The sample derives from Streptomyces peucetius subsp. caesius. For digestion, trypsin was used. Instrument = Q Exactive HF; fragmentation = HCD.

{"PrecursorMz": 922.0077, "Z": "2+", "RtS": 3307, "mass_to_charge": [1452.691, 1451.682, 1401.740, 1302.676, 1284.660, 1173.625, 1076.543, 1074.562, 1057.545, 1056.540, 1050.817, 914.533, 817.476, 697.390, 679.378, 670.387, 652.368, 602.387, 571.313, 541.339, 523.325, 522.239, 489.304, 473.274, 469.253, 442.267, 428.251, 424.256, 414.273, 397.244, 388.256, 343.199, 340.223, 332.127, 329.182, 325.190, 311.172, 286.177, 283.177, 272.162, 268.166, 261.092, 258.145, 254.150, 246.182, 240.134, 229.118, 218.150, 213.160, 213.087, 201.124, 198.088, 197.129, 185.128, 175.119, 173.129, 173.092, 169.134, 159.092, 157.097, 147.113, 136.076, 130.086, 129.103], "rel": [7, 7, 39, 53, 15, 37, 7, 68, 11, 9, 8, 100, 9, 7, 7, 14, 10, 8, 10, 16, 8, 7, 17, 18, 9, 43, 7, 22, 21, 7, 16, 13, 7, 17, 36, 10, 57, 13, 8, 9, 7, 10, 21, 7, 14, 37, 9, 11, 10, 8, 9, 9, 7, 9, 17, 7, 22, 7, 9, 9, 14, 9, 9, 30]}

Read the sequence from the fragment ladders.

The precursor ion at m/z 922.0077 carries charge 2+, so its neutral mass is 1842.001 Da.

Reading the y ions from the C-terminus, with water plus a proton (19.018) as the start:
y1 147.113: +128.095 = K
y2 218.150: +71.037 = A
y4 388.256: +170.106 = maybe A + V, or G + L/I; order not shown
y5 489.304: +101.048 = T
y6 602.387: +113.083 = L/I
y 817.476: +215.089 = maybe N + T, or Q + S; order not shown
y 914.533: +97.057 = P
y 1074.562: +160.029 = C(+57.02)
y 1173.625: +99.063 = V
y 1302.676: +129.051 = E
y 1401.740: +99.064 = V
Last y -> MH+ (whole peptide): 441.27 = an unresolved gap

Stepping through the b ions from the N-terminus, beginning from a proton (1.007):
b 157.097: +156.090 = maybe R, or G + V; order not shown
b 258.145: +101.048 = T
b 329.182: +71.037 = A
b 442.267: +113.085 = L/I
b 541.339: +99.072 = V

Putting the steps together: <156.090>TALVEVC(cam)P<215.089>LT<170.106>AK. This is not a full sequence. L stands for leucine or isoleucine, which have the same mass.

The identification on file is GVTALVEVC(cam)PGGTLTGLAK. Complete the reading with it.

156.090 = GV (calculated 156.090)
215.089 = GGT (calculated 215.091)
170.106 = GL (calculated 170.106)
Whole peptide: calculated 1841.992 Da, measured 1842.001.

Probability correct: 0.99
Identified fragments: 129.103 = a2, 130.086 = y1-NH3, 147.113 = y1, 157.097 = b2, 173.092 = TA internal, 185.128 = AL internal, 201.124 = y2-NH3, 213.160 = LV internal, 218.150 = y2, 229.118 = VE internal, 240.134 = b3-H2O, 254.150 = VTA-H2O internal, 258.145 = b3, 268.166 = TAL-H2O internal, 272.162 = VTA internal, 286.177 = TAL internal, 311.172 = b4-H2O, 329.182 = b4, 343.199 = TGLA internal, 388.256 = y4, 414.273 = a5, 424.256 = b5-H2O, 442.267 = b5, 489.304 = y5, 523.325 = b6-H2O, 541.339 = b6, 602.387 = y6, 652.368 = b7-H2O, 817.476 = y9, 914.533 = y10, 1057.545 = y11-NH3, 1074.562 = y11, 1173.625 = y12, 1284.660 = y13-H2O, 1302.676 = y13, 1401.740 = y14